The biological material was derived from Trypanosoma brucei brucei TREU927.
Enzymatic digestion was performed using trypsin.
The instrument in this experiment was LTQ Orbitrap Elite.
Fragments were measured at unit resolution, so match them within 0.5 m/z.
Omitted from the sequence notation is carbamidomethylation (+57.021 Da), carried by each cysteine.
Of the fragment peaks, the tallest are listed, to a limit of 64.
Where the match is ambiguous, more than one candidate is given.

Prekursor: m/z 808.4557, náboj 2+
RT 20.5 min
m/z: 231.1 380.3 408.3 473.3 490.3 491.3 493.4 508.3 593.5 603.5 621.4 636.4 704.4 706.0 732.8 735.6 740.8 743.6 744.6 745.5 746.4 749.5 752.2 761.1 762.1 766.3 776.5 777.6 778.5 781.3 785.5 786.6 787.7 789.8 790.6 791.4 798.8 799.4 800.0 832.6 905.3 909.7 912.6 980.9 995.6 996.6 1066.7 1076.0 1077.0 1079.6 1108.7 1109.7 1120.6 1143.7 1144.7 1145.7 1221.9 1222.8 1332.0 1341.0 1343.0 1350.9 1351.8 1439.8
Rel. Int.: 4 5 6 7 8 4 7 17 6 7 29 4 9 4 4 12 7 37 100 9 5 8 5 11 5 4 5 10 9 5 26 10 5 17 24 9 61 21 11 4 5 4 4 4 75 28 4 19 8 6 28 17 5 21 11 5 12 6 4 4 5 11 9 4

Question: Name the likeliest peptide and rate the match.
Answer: KHEILPNYLPHVR, probability 0.99

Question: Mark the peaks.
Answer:
y(8)+	995.6
y(10)+ +IL	1221.9
y(11)+ +E	1350.9
y(12)++ +H	744.6
b(7)+	832.6
b(11)+	1343.0
y(12)-H2O++	735.6
a(5)+	593.5
y(4)+ or b(4)+	508.3
b(5)+ or y(5)+	621.4
y(9)+ or b(9)+	1108.7
p-H2O++	799.4
y(8)+ 13C	996.6
y(10)+ 13C	1222.8
y(11)+ 13C	1351.8

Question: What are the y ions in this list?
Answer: y8, y10, y11 and y12.

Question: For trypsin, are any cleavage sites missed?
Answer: Number missed: 1, directly after K1.

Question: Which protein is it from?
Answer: Uncharacterized protein (Tb11.01.6620, Q381T7), residues 147 to 159.